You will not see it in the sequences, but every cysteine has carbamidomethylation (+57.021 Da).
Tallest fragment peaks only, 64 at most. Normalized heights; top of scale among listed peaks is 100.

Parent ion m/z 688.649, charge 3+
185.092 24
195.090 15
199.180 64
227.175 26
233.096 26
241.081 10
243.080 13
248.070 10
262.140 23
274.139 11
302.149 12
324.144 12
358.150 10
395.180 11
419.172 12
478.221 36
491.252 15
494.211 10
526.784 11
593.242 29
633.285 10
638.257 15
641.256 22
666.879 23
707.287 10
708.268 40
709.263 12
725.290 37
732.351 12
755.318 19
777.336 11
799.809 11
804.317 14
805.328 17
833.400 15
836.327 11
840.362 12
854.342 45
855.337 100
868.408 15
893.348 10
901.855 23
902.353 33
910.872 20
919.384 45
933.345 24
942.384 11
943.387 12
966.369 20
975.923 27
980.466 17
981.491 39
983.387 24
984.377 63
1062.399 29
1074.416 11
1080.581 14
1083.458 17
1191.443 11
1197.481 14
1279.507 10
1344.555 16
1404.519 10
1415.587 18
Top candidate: ILNNGHAFNVEFDDSQ[Deamidated]DK (almost certain, 99%)
Modified residues: deamidation on Q16; Formula: C89H130N24O33; Theoretical neutral mass: 2062.9232 Da; Neutral mass: 2062.925 Da
Labelled peaks:
199.180,a2
227.175,b2
262.140,y2
419.172,y7-H2O++
491.252,b9++
593.242,y5
708.268,y6
855.337,y7
910.872,y16-NH3++
919.384,y16++
966.369,y8-H2O
975.923,y17++
981.491,b9
984.377,y8
1083.458,y9
1197.481,y10
1344.555,y11
1415.587,y12

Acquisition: The specimen is from Homo sapiens. Sample conditions: run type: fraction series; material: cell lysate tryptic digest; method: 2D SCX-RP UHPLC-MS/MS, long gradients; fraction: SCX 50 mM salt step. The proteins had been digested by trypsin. Ions fragmented via HCD.